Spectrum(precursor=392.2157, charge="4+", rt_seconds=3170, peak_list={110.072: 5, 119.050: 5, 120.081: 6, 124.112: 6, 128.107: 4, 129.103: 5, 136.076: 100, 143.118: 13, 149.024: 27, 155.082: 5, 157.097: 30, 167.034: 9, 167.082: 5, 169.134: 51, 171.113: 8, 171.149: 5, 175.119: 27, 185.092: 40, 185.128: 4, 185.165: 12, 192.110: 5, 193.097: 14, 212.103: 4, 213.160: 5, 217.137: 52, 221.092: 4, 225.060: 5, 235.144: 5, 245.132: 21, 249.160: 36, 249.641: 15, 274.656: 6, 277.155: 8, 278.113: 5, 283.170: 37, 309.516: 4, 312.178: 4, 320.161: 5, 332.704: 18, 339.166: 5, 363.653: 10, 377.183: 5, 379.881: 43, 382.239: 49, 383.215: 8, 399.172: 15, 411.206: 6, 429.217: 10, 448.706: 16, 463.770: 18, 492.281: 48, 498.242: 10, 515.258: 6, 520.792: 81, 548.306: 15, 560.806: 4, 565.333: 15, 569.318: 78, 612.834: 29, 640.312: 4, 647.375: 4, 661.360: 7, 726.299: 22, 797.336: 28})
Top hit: IMPSPGGYVVPHRR 0.99
Mass error: +2.6 ppm
Explained intensity: 70%
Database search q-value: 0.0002
Measured neutral mass: 1564.834 Da
Stretches of unproven order: I1-M2, P11-R13
Marked peaks: {"110.072": "immonium H", "136.076": "immonium Y", "155.082": "PG internal", "157.097": "PS-CO internal", "167.082": "PS-H2O internal", "175.119": "y1+", "185.092": "PS internal", "193.097": "GY-CO internal", "212.103": "PGG internal", "217.137": "a2+", "221.092": "GY internal", "245.132": "b2+", "274.656": "y4-NH3++", "278.113": "GGY internal", "283.170": "y4++", "309.516": "y7+++", "320.161": "GYV internal", "332.704": "y5++", "339.166": "PSPG internal", "377.183": "GGYV internal", "379.881": "y10+++", "382.239": "y6++", "411.206": "b4-H2O+", "429.217": "b4+", "463.770": "y7++", "492.281": "y8++", "520.792": "y9++", "548.306": "y4-NH3+", "560.806": "y10-NH3++", "565.333": "y4+", "569.318": "y10++", "612.834": "y11++", "640.312": "b7+", "647.375": "y5-NH3+", "661.360": "y12++"}
Probably mixed in: YLVAC[Nethylmaleimide]DAHR, 3+, precursor 391.52. Ions: b2+ 277.155, y2+ 312.178, y3+ 383.215, y4+ 498.242, y5+ 726.299, y6+ 797.336

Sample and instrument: In terms of species, the sample is from Drosophila melanogaster. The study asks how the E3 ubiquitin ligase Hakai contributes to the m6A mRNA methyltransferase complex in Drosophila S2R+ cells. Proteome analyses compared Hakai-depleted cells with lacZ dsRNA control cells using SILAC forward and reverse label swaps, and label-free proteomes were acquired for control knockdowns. Conditions of this sample: strain: S2R+; material: cells; silac mix: Hakai knockdown (heavy) vs lacZ control knockdown (light), forward. Proteolysis was carried out with trypsin. Mass spectrometer Q Exactive Plus, fragmentation HCD.